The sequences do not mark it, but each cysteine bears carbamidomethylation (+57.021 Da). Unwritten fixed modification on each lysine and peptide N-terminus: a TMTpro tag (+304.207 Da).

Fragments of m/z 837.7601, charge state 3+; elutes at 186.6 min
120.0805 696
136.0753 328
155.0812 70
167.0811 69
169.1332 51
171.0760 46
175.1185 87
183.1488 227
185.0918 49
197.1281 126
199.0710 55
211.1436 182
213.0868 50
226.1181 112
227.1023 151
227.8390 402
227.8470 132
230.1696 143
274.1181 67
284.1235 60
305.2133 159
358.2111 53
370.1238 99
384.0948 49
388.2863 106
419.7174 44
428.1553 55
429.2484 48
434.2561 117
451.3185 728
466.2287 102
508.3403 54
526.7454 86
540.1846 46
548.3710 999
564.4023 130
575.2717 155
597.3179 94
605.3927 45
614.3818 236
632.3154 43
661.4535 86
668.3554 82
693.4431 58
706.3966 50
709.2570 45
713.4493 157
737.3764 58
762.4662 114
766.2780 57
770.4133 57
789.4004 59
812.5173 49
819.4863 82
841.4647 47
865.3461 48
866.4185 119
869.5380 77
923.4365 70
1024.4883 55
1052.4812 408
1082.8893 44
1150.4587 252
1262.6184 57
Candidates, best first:
- EYAS[+79.9663]EGEPLFAGGSAIPK | high
Calculated monoisotopic mass: 2510.2591 Da; Precursor mass error: -0.3 ppm; Backbone bonds with an ion: 7 of 17; From protein: Sex comb on midleg-like protein 2 (SCML2, Q9UQR0)
Ions assigned:
548.3710 → y_2
451.3185 → y_1
120.0805 → F immonium
1052.4812 → b_7-H3PO4
136.0753 → Y immonium
1150.4587 → b_7
183.1488 → internal PL-CO
211.1436 → internal PL
305.2133 → tag ion
227.1023 → internal EP
866.4185 → b_5-H3PO4
434.2561 → b_1
597.3179 → b_2
661.4535 → y_3
668.3554 → b_3
923.4365 → b_6-H3PO4
284.1235 → internal GEP
737.3764 → b_4-H3PO4
1262.6184 → b_9-H3PO4
358.2111 → internal PLF
429.2484 → internal PLFA

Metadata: The biological source of the sample is Homo sapiens. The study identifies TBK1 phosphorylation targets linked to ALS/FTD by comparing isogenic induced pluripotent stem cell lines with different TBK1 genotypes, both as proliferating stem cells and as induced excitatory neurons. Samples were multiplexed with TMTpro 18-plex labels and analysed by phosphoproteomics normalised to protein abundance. Sample details: method: TMTpro 18-plex, Orbitrap HCD MS2. Proteins were cut into peptides with trypsin. How were the ions fragmented? By HCD.